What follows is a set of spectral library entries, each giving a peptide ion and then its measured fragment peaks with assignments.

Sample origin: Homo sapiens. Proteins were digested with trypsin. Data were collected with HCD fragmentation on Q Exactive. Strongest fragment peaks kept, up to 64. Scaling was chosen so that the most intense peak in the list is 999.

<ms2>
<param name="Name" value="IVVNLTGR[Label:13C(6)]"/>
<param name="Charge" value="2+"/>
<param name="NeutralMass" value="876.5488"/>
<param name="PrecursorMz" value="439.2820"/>
<mz_values>665.404 185.165 566.336 213.160 764.472 452.293 339.208 214.119 549.309 181.139 171.149 322.182 648.379 238.161 664.401 327.203 164.113 676.373 228.134 221.134 199.144 577.306 117.104 313.187 435.268 200.139 197.092 565.332 621.378 508.268 428.253 312.228 647.393 169.098</mz_values>
<intensity_values>999 714 410 344 185 126 107 82 65 52 48 46 42 40 29 28 24 23 21 21 20 17 16 15 15 15 14 14 13 12 12 11 11 10</intensity_values>
<annotation>"y6" "a2" "y5" "b2" "y7" "y4" "y3" "internal-VN" "y5-NH3" "y1" "internal-VV-CO" "y3-NH3" "y6-NH3" "y2" "" "internal-VNL" "y1-NH3" "" "internal-NL" "y2-NH3" "internal-VV" "" "" "internal-VVN" "y4-NH3" "internal-NL-CO" "" "" "" "" "internal-VNLT" "b3" "y6-H2O" ""</annotation>
</ms2>
Confidence: high, 99%

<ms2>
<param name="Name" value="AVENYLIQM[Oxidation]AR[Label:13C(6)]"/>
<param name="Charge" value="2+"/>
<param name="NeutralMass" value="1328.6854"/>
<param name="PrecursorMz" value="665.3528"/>
<mz_values>120.081 219.150 136.076 143.119 564.787 640.360 171.114 527.274 1082.593 110.072 689.439 576.354 753.430 137.117 235.146 1095.571 226.120 244.093 247.144 155.127 966.537 463.275 495.338 101.072 1030.542 516.261 268.212 389.148 147.113 229.093 145.098 157.134 981.556 1159.569 1096.589 866.523 917.516 129.102 300.158 250.119 1031.527 399.211 155.082 102.056 577.264 655.814 388.220 600.780 807.400 201.124 396.269 727.550 600.288 137.104 185.129 822.363 962.482 361.155 401.923 229.117 159.115 401.867 199.107 165.144</mz_values>
<intensity_values>999 951 799 786 603 415 408 387 378 370 336 328 295 240 239 239 219 217 217 215 211 207 206 172 168 162 156 156 149 149 145 145 144 143 143 142 139 139 139 126 125 123 123 114 113 112 111 110 109 109 104 99 99 95 92 92 92 90 89 85 82 82 77 70</intensity_values>
<annotation>"" "" "Imm-Y" "a2" "" "y5" "b2" "y4" "" "" "y6-CH4SO" "y5-CH4SO" "y6" "" "y2-NH3" "" "" "" "" "" "" "y4-CH4SO" "" "Imm-Q" "y8" "" "" "" "" "" "" "" "" "y9" "" "" "" "" "b3" "" "" "y3" "" "Imm-E" "b5" "" "" "" "" "" "" "" "" "" "" "" "" "" "" "" "" "" "" ""</annotation>
</ms2>
Confidence: high, 99%